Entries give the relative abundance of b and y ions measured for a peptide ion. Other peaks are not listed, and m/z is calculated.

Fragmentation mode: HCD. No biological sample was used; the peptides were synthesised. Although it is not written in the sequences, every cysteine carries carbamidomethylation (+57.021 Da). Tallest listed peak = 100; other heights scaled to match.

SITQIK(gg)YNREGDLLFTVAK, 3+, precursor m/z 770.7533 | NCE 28
<pre>
147.113 ... 23 [y1]
201.123 ... 83 [b2]
218.150 ... 25 [y2]
302.171 ... 20 [b3]
317.218 ... 10 [y3]
418.266 ... 15 [y4]
430.230 ... 18 [b4]
543.314 ... 13 [b5]
565.334 ... 15 [y5]
624.851 ... 8 [y11++]
681.872 ... 19 [y12++]
760.379 ... 10 [b12++]
763.404 ... 55 [y13++]
873.463 ... 10 [b14++]
884.473 ... 100 [y14++]
941.015 ... 67 [y15++]
963.551 ... 12 [y9]
1005.044 ... 36 [y16++]
1047.055 ... 23 [b17++]
1055.568 ... 96 [y17++]
</pre>

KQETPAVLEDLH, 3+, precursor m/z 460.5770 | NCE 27
<pre>
156.077 ... 65 [y1]
244.129 ... 1 [b4++]
257.161 ... 2 [b2]
269.161 ... 22 [y2]
292.656 ... 10 [b5++]
313.661 ... 23 [y5++]
328.174 ... 6 [b6++]
363.195 ... 5 [y6++]
377.708 ... 3 [b7++]
384.188 ... 18 [y3]
386.203 ... 2 [b3]
434.250 ... 1 [b8++]
447.240 ... 3 [y8++]
487.251 ... 33 [b4]
513.230 ... 54 [y4]
626.314 ... 78 [y5]
655.341 ... 100 [b6]
725.383 ... 21 [y6]
754.409 ... 45 [b7]
796.420 ... 4 [y7]
867.493 ... 2 [b8]
</pre>

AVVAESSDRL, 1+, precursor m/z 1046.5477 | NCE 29
<pre>
171.113 ... 6 [b2]
270.181 ... 10 [b3]
288.203 ... 100 [y2]
341.218 ... 10 [b4]
403.230 ... 4 [y3]
470.261 ... 7 [b5]
490.262 ... 3 [y4]
557.293 ... 6 [b6]
577.294 ... 47 [y5]
644.325 ... 1 [b7]
706.337 ... 3 [y6]
759.352 ... 3 [b8]
777.374 ... 3 [y7]
876.442 ... 3 [y8]
915.453 ... 26 [b9]
</pre>

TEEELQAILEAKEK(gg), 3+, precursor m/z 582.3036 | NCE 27
<pre>
231.098 ... 30 [b2]
261.156 ... 8 [y1]
360.140 ... 7 [b3]
390.198 ... 8 [y2]
416.232 ... 15 [y6++]
472.774 ... 3 [y7++]
489.183 ... 12 [b4]
518.293 ... 20 [y3]
572.322 ... 3 [y9++]
589.330 ... 54 [y4]
628.864 ... 2 [y10++]
693.385 ... 1 [y11++]
718.373 ... 82 [y5]
730.325 ... 19 [b6]
757.907 ... 10 [y12++]
801.362 ... 65 [b7]
822.428 ... 2 [y13++]
831.457 ... 100 [y6]
914.447 ... 17 [b8]
944.541 ... 16 [y7]
1015.578 ... 12 [y8]
1027.531 ... 2 [b9]
1143.637 ... 2 [y9]
1256.721 ... 1 [y10]
</pre>

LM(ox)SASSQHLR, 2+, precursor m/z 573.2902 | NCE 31
<pre>
175.119 ... 11 [y1]
261.127 ... 22 [b2]
288.203 ... 5 [y2]
348.159 ... 7 [b3]
425.262 ... 6 [y3]
443.230 ... 5 [y8++]
516.748 ... 24 [y9++]
553.320 ... 5 [y4]
640.353 ... 10 [y5]
727.385 ... 34 [y6]
798.422 ... 17 [y7]
885.454 ... 100 [y8]
1032.489 ... 5 [y9]
</pre>

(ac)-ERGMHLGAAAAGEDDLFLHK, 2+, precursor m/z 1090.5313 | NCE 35
<pre>
147.113 ... 6 [y1]
284.172 ... 56 [y2]
328.162 ... 4 [b2]
385.183 ... 2 [b3]
397.256 ... 15 [y3]
516.224 ... 4 [b4]
518.753 ... 9 [b10++]
544.324 ... 8 [y4]
554.272 ... 9 [b11++]
582.783 ... 6 [b12++]
647.304 ... 8 [b13++]
653.282 ... 12 [b5]
657.408 ... 10 [y5]
704.817 ... 10 [b14++]
762.331 ... 100 [b15++]
766.366 ... 14 [b6]
772.435 ... 6 [y6]
818.873 ... 39 [b16++]
823.388 ... 3 [b7]
887.462 ... 2 [y7]
892.407 ... 19 [b17++]
894.425 ... 8 [b8]
948.949 ... 5 [b18++]
965.462 ... 10 [b9]
1017.479 ... 6 [b19++]
1036.499 ... 10 [b10]
1073.526 ... 3 [y9]
1107.536 ... 8 [b11]
1144.563 ... 2 [y10]
1164.558 ... 4 [b12]
1293.600 ... 6 [b13]
1357.675 ... 2 [y13]
1408.627 ... 15 [b14]
1414.696 ... 3 [y14]
1523.654 ... 25 [b15]
1636.738 ... 4 [b16]
1783.807 ... 3 [b17]
1896.891 ... 6 [b18]
</pre>

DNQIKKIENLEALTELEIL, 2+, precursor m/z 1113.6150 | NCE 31
<pre>
132.102 ... 6 [y1]
230.077 ... 14 [b2]
245.186 ... 17 [y2]
358.136 ... 68 [b3]
471.220 ... 29 [b4]
663.357 ... 9 [b11++]
698.875 ... 27 [b12++]
717.403 ... 7 [y6]
727.410 ... 16 [b6]
755.417 ... 31 [b13++]
805.941 ... 30 [b14++]
840.494 ... 24 [b7]
870.462 ... 87 [b15++]
927.004 ... 43 [b16++]
969.536 ... 28 [b8]
991.526 ... 100 [b17++]
1048.068 ... 34 [b18++]
1083.579 ... 16 [b9]
1196.663 ... 14 [b10]
1325.706 ... 12 [b11]
1396.743 ... 10 [b12]
1509.827 ... 6 [b13]
</pre>

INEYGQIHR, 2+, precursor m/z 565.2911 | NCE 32
<pre>
175.119 ... 31 [y1]
228.134 ... 57 [b2]
305.675 ... 3 [y5++]
312.178 ... 30 [y2]
357.177 ... 32 [b3]
387.206 ... 12 [y6++]
425.262 ... 19 [y3]
451.728 ... 8 [y7++]
508.749 ... 35 [y8++]
520.240 ... 1 [b4]
553.320 ... 12 [y4]
610.342 ... 100 [y5]
705.320 ... 2 [b6]
773.405 ... 84 [y6]
902.448 ... 70 [y7]
955.463 ... 2 [b8]
1016.491 ... 39 [y8]
</pre>

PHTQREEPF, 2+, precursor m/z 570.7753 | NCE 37
<pre>
166.086 ... 25 [y1]
235.119 ... 80 [b2]
263.139 ... 46 [y2]
375.188 ... 5 [b6++]
439.709 ... 12 [b7++]
488.236 ... 5 [b8++]
522.249 ... 24 [y8++]
677.325 ... 6 [y5]
805.384 ... 19 [y6]
878.411 ... 15 [b7]
906.432 ... 100 [y7]
1043.490 ... 25 [y8]
</pre>